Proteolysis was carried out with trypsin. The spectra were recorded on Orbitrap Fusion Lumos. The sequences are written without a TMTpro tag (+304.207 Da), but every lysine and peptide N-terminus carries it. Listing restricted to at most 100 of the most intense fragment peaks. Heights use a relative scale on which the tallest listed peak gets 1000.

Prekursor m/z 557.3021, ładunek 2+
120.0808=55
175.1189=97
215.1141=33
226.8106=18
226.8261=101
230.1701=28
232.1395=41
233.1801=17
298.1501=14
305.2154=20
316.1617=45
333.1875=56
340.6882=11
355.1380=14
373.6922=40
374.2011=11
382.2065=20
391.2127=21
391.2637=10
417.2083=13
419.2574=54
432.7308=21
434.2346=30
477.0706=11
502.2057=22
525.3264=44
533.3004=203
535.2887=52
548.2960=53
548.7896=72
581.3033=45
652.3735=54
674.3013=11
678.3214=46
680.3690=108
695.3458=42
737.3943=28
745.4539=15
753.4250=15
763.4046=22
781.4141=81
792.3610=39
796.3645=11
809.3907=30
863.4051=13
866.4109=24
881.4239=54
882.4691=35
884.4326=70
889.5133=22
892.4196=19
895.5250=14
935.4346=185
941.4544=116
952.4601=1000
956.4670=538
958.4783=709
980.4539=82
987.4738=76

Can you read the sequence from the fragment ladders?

Given a precursor m/z of 557.3021 and a charge of 2+, the neutral mass equals 1112.590 Da.

y fragments, read from the C-terminus, starting with one water and one proton (19.018):
y1 175.1189: +156.1011 = R
y2 232.1395: +57.0206 = G
y3 333.1875: +101.0480 = T
y4 434.2346: +101.0471 = T
y5 581.3033: +147.0687 = F
y6 695.3458: +114.0425 = N
Last y ion to whole peptide (MH+): 418.25 = N with the terminal +304.21

b ions: N-terminus first, starting mass one proton (1.007):
b1 419.2574: +418.2501 = N with the terminal +304.21
b2 533.3004: +114.0430 = N
b3 680.3690: +147.0686 = F
b4 781.4141: +101.0451 = T
b5 882.4691: +101.0550 = T
MH+ minus water minus the last b ion: 213.12 = a gap that fits G + R, or N + V (order open)

The peptide in the match is NNFTTGR, at 1112.590 Da by calculation.

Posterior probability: 99%
Ion assignments: Imm-F = 120.0808 | y_1 = 175.1189 | y_2-NH3 = 215.1141 | y_2 = 232.1395 | cleaved tag = 305.2154 | y_3-NH3 = 316.1617 | y_3 = 333.1875 | a_1 = 391.2637 | y_4-NH3 = 417.2083 | b_1 = 419.2574 | y_4 = 434.2346 | b_2 = 533.3004 | parent-H2O^2 = 548.2960 | parent-NH3^2 = 548.7896 | y_5 = 581.3033 | a_3 = 652.3735 | y_6-NH3 = 678.3214 | b_3 = 680.3690 | y_6 = 695.3458 | a_4 = 753.4250 | b_4-H2O = 763.4046 | b_4 = 781.4141 | b_5 = 882.4691